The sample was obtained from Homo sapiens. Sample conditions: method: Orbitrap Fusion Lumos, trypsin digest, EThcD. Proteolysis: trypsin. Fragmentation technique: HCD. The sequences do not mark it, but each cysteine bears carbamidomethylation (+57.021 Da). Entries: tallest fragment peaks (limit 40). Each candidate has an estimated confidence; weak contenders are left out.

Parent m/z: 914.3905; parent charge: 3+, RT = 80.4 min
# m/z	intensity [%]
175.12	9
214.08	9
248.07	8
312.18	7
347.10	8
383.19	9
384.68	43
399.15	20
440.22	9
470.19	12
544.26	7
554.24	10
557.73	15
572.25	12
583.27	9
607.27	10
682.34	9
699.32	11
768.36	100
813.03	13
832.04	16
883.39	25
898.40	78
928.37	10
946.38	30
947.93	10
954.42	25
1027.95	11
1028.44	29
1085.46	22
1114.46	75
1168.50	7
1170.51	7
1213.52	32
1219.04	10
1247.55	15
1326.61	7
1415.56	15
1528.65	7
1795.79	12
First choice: SCGPGLDCVPEGDALVCADPCQAHR (high)
PTMs: only the fixed ones | Molecular formula: C109H173N35O40S4 | Calculated monoisotopic mass: 2740.1462 Da | Precursor error: +1.3 ppm | Share of listed intensity explained: 90% | Cleavages seen: 15 of 24 | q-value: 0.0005 | Protein: Uromodulin (UMOD, P07911) | Location: 154-178 | Taxon: Homo sapiens | Precursor neutral mass: 2740.150 Da | Peptide ends: one end was not made by the enzyme | Residues whose order the peaks leave open: S1-C2, G5-L6, P10-A14, P20-A23
Fragment matches:
y6 768.36
y16²⁺ 898.40
y9 1114.46
y6²⁺ 384.68
y10 1213.52
b9 946.38
y8 954.42
y7 883.39
y19²⁺ 1085.46
int. PEGD 399.15
y23³⁺ 832.04
y9²⁺ 557.73
y23²⁺ 1247.55
b14 1415.56
y22³⁺ 813.03
int. PEGDA 470.19
b6 572.25
y16 1795.79
y18²⁺ 1027.95
y10²⁺ 607.27
b9-H2O 928.37
b6-H2O 554.24
y22²⁺ 1219.04
y17²⁺ 947.93
int. PEGDAL 583.27
y1 175.12
int. PGLD 383.19
int. CAD 347.10
b2 248.07
y11 1326.61
y2 312.18
a6 544.26
b15 1528.65
y21²⁺ 1170.51